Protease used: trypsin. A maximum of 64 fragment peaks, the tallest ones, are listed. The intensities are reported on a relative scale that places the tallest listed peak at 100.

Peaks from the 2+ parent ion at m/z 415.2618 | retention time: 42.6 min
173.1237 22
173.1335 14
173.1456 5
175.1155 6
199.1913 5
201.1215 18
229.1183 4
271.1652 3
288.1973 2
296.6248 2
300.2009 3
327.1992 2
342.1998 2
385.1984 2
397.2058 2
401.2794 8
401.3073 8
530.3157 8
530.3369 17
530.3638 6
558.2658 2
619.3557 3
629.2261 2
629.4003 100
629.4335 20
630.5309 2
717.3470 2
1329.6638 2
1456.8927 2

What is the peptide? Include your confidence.
SIVEIIR (very likely); else SIVELLR (long shot)
These differ only by I and L, which have the same mass.

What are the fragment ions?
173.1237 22 a2
173.1335 14 unassigned
173.1456 5 unassigned
175.1155 6 y1
199.1913 5 unassigned
201.1215 18 b2
229.1183 4 unassigned
271.1652 3 unassigned
288.1973 2 y2
296.6248 2 unassigned
300.2009 3 unassigned
327.1992 2 unassigned
342.1998 2 internal IVE
385.1984 2 unassigned
397.2058 2 unassigned
401.2794 8 y3
401.3073 8 unassigned
530.3157 8 unassigned
530.3369 17 y4
530.3638 6 unassigned
558.2658 2 unassigned
619.3557 3 unassigned
629.2261 2 unassigned
629.4003 100 y5
629.4335 20 unassigned
630.5309 2 unassigned
717.3470 2 unassigned
1329.6638 2 unassigned
1456.8927 2 unassigned

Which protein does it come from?
Methyl-accepting chemotaxis protein TlpA (tlpA, A0AAE7PHF0, Helicobacter pylori), residues 552 to 558 (not unique: other genes encoding it, 1).